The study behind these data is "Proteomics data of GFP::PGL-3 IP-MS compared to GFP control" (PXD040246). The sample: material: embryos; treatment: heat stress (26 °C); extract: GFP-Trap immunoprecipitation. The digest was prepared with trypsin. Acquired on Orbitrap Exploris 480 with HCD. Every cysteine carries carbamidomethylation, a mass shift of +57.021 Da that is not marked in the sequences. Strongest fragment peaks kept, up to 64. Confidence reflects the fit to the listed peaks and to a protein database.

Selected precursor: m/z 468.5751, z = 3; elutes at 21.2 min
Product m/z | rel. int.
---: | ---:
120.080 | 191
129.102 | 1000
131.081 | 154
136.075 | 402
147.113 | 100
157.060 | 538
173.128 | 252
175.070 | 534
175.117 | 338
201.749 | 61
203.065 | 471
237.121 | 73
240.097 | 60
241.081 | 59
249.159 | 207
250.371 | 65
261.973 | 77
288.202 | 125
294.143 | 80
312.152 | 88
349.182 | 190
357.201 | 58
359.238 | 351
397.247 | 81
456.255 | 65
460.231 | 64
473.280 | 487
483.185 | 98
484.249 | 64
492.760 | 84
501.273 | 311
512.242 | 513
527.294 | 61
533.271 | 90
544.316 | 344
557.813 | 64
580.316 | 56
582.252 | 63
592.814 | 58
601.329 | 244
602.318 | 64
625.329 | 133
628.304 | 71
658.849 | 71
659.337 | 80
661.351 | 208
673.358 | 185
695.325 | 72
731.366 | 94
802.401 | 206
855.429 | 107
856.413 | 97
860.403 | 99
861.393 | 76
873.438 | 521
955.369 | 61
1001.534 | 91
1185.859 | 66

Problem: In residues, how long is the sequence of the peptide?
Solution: Residues: 13.

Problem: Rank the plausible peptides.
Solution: SDSLKAEEANALR
Match probability: 99%
Alternatives: none

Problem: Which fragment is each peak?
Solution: 175.070 [a2] | 175.117 [y1] | 203.065 [b2] | 288.202 [y2] | 359.238 [y3] | 456.255 [y4-NH3] | 473.280 [y4] | 492.760 [y9-NH3²⁺] | 501.273 [y9²⁺] | 527.294 [y5-NH3] | 544.316 [y5] | 557.813 [y10²⁺] | 592.814 [y11-NH3²⁺] | 601.329 [y11²⁺] | 602.318 [b6] | 658.849 [y12²⁺] | 673.358 [y6] | 731.366 [b7] | 802.401 [y7] | 855.429 [y8-H2O] | 856.413 [y8-NH3] | 860.403 [b8] | 873.438 [y8] | 1001.534 [y9]

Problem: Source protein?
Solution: PH domain-containing protein (CELE_F42C5.9, Q20329), residues 18 to 30.

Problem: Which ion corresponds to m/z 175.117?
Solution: m/z 175.117 is identified as y1, representing the last residue (R), charge 1+.